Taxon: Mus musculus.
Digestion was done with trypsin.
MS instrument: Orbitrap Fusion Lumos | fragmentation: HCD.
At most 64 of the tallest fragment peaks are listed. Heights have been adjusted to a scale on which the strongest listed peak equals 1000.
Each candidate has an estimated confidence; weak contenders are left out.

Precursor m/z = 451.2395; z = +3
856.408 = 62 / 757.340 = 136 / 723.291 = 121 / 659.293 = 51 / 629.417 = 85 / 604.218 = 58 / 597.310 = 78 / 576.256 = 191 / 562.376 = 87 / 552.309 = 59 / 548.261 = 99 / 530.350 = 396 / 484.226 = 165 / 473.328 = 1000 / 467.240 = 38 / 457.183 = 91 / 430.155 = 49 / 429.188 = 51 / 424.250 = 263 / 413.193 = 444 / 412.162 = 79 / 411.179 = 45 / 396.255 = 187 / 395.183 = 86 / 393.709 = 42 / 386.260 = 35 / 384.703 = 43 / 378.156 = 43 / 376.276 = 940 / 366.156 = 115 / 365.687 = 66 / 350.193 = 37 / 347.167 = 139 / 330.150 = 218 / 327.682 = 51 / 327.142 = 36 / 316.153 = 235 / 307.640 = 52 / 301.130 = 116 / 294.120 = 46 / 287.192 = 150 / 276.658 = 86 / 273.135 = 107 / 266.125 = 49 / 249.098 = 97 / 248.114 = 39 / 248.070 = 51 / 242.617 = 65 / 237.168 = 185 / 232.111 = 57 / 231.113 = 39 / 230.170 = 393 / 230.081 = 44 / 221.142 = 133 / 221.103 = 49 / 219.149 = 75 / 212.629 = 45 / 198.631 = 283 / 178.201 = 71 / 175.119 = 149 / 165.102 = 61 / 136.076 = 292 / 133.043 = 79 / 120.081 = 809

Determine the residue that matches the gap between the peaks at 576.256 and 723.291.
The two peaks differ by 147.035; this matches methionine (M) with oxidation, residue mass 147.035.

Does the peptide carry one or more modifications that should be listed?
Affirmative: oxidation on M5 and a TMT 6/10/11-plex tag on K9.

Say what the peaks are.
ion	m/z
y1	376.28
y2	473.33
y2^2	237.17
y3	530.35
y4	629.42
b3	413.19
b4	576.26
b5	723.29
b3-H2O	395.18
b5-CH4SO	659.29
a4	548.26
internal QH	266.13
internal HY-CO	273.14
internal HY	301.13
internal QHY	429.19
imm F	120.08
imm Y	136.08
intact tag	230.17

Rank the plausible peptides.
FQHYM[Oxidation]VGPK[TMT6plex] [high]

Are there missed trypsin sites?
No missed cleavages.

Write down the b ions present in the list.
b3, b4 and b5.

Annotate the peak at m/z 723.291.
The ion b5 accounts for m/z 723.291: the first 5 residues (FQHYM), charge 1+.

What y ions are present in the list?
y1, y2, y3 and y4.